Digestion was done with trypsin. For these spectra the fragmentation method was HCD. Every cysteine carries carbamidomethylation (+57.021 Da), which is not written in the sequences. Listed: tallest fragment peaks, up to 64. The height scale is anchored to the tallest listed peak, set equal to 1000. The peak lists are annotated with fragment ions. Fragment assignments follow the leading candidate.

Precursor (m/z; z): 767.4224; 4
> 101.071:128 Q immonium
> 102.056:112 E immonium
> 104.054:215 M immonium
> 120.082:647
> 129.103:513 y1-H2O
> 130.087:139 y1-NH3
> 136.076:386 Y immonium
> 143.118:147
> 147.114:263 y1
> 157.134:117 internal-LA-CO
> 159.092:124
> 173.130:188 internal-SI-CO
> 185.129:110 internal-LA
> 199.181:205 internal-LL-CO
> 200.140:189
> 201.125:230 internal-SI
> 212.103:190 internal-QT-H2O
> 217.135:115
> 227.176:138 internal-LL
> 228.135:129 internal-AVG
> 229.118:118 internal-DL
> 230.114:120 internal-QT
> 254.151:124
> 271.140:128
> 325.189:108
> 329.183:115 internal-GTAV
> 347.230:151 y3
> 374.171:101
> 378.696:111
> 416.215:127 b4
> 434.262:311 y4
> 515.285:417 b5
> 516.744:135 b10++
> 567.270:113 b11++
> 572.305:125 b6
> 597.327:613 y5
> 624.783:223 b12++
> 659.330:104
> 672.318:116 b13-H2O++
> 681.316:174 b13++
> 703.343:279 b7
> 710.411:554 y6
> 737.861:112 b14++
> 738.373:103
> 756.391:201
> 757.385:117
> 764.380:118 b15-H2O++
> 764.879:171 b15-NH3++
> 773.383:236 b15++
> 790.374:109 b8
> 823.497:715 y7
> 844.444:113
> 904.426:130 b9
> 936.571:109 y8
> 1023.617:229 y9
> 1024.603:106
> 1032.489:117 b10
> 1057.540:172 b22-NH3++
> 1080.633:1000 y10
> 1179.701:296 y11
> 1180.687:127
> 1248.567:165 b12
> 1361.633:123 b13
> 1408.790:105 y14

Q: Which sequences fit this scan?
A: KSEAVGMSNQTDLLALGTAVGSILLYSTVK
How sure: very high, 99%

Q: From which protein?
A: WD repeat-containing protein 43 (WDR43, Q15061), residues 84 to 113.

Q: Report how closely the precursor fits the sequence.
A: The m/z should be 767.4152 in theory, so the error is +9.3 ppm.

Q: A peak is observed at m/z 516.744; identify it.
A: The peak at m/z 516.744 is assigned to b10++, which represents the first 10 residues (KSEAVGMSNQ), charge 2+.